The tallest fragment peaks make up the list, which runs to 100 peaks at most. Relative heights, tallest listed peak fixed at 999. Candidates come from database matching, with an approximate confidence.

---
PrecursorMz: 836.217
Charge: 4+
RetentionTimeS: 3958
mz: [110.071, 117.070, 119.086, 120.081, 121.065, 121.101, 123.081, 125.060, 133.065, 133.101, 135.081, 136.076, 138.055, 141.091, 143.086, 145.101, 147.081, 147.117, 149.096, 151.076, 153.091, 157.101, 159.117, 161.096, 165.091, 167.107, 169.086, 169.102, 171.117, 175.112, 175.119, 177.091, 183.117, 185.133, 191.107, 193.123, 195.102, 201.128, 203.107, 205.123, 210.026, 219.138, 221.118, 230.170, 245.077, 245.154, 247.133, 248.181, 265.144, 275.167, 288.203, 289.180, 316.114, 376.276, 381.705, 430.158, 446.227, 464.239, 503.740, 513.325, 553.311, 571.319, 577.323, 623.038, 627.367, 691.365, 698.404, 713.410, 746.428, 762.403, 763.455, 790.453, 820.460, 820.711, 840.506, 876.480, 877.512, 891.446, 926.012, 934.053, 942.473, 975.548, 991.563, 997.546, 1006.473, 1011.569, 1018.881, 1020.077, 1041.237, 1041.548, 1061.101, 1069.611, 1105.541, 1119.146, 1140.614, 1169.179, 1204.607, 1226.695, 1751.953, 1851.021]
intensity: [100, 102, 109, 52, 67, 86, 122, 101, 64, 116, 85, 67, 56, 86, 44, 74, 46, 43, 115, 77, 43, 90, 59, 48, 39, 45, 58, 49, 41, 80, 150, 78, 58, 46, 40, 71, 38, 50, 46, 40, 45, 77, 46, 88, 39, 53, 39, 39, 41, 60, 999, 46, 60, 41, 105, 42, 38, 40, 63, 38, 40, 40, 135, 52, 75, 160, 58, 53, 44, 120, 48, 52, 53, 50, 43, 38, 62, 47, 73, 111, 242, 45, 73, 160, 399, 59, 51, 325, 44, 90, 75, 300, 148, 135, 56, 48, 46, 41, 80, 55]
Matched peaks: 175.12 -> y1 +R | 288.20 -> y2 +L | 571.32 -> y5 +PAD | 840.51 -> y7 +RI | 763.46 -> y12^2 | 877.51 -> y14^2 +VE | 934.05 -> y15^2 +L | 623.04 -> y15^3 | 991.56 -> y16^2 +D | 1020.08 -> y17^2 +G | 1069.61 -> y18^2 +V | 713.41 -> y18^3 | 1119.15 -> y19^2 +V | 746.43 -> y19^3 | 464.24 -> b2 +(tmt)-M(ox)S | 577.32 -> b3 +I | 691.37 -> b4 +N | 762.40 -> b5 +A | 891.45 -> b6 +E | 1006.47 -> b7 +D | 1105.54 -> b8 +V | 1204.61 -> b9 +V | 1018.88 -> b25^3 | 553.31 -> y5-H2O | 1011.57 -> y17-NH3^2 | 1061.10 -> y18-NH3^2 | 446.23 -> b2-H2O | 513.33 -> b3-CH4SO | 627.37 -> b4-CH4SO | 698.40 -> b5-CH4SO | 942.47 -> b7-CH4SO | 1041.55 -> b8-CH4SO | 1140.61 -> b9-CH4SO | 245.08 -> internal-ED | 316.11 -> internal-AED | 430.16 -> internal-NAED | 230.17 -> tag ion
Top hit: (tmt)-M(ox)SINAEDVVVGDLVEVK(tmt)GGDRIPADLR [0.99]
PTMs: a TMT 6/10/11-plex tag on the N-terminus, oxidation on M1 and a TMT 6/10/11-plex tag on K17; Elemental formula: C138[13C]8H247N37[15N]2O47S; Matched intensity: 53%; Bonds covered: 17 of 26; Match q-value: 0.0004; Source protein: Sodium/potassium-transporting ATPase subunit alpha-1 (Atp1a1, Q8VDN2); Residues: 178-204; Species: Mus musculus

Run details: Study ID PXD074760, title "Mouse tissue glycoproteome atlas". The sample was taken from Mus musculus. The sample: strain: C57BL/6N; material: small intestine; extract: glycopeptide enriched (ZIC-HILIC); sex: 5 male and 5 female mice plus pooled reference in one TMT set. The protease here was trypsin. The fragmentation method was HCD, and the measurements were made on Orbitrap Exploris 240.